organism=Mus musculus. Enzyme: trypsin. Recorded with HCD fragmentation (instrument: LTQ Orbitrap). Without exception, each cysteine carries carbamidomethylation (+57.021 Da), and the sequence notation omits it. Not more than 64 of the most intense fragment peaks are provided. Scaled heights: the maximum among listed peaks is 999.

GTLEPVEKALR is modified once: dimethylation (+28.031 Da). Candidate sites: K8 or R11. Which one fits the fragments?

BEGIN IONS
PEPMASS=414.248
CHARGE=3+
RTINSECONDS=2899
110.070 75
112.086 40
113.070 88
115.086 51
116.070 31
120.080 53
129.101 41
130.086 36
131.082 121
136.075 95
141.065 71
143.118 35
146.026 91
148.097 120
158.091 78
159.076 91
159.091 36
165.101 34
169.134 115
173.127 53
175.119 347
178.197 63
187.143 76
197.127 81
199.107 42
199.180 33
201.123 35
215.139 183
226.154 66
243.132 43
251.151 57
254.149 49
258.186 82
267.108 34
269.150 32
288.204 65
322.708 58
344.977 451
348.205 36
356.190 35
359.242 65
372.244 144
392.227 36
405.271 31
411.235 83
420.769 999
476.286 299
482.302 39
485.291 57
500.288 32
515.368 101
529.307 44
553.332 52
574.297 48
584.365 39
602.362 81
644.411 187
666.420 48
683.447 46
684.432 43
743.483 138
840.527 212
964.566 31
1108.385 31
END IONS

It is K8, and not R11, that fits y1+ at 175.119, y2+ at 288.204 and y3+ at 359.242. The location is K8: GTLEPVEK(+28.03)ALR.

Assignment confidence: 90%
Peak assignments: imm. R-NH3 112.09, a2+ 131.08, b2-H2O+ 141.07, y1-NH3+ 158.09, b2+ 159.08, internal PV-CO 169.13, y1+ 175.12, internal TL-CO 187.14, internal PV 197.13, internal TL 215.14, internal LE 243.13, b3-H2O+ 254.15, y4++ 258.19, y2+ 288.20, y5++ 322.71, y3+ 359.24, y6++ 372.24, y7++ 420.77, y8-H2O++ 476.29, internal PVEK(+28.03) 482.30, y8++ 485.29, y4+ 515.37, internal PVEK(+28.03)A 553.33, y5+ 644.41, internal PVEK(+28.03)AL 666.42, y6+ 743.48, y7+ 840.53